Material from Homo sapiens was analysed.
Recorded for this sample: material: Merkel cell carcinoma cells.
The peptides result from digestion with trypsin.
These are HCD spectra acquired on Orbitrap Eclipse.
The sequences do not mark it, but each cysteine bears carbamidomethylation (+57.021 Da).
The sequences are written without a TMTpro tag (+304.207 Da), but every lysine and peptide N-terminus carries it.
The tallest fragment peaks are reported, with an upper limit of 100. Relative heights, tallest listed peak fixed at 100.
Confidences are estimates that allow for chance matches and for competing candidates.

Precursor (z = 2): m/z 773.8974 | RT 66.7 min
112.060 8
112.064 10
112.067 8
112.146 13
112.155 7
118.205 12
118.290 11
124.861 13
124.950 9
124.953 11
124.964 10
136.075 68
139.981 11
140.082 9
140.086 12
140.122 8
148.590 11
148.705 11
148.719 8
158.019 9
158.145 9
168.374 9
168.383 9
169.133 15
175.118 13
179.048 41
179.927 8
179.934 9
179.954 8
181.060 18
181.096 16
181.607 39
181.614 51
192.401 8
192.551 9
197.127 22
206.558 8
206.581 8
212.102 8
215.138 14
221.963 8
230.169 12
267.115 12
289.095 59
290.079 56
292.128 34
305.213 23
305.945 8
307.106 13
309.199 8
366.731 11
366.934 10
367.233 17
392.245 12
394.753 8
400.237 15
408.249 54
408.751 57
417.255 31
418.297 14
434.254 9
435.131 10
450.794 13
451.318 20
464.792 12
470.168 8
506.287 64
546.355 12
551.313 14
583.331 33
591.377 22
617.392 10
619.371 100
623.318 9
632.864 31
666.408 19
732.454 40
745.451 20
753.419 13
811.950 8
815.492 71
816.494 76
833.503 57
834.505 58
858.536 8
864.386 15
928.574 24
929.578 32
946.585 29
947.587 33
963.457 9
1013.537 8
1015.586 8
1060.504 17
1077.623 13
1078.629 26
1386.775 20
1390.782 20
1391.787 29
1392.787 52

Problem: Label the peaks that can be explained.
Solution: 179.048 = y1; 307.106 = y2; 470.168 = y3; 392.245 = b1; 506.287 = b2; 619.371 = b3; 732.454 = b4; 833.503 = b5; 946.585 = b6; 1077.623 = b7; 289.095 = y2-H2O; 290.079 = y2-NH3; 815.492 = b5-H2O; 928.574 = b6-H2O; 591.377 = a3; 136.075 = imm. Y; 305.213 = cleaved tag; 834.505 = b5 iso1; 947.587 = b6 iso1

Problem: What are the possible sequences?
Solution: {"SNILTLMYQC": 0.99}

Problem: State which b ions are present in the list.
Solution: b1, b2, b3, b4, b5, b6 and b7.

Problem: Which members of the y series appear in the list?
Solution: y1, y2 and y3.

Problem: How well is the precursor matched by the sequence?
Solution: Theoretical m/z = 773.9001, thus error = -3.4 ppm.

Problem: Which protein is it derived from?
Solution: Transportin-1 (TNPO1, Q92973), residues 674 to 683.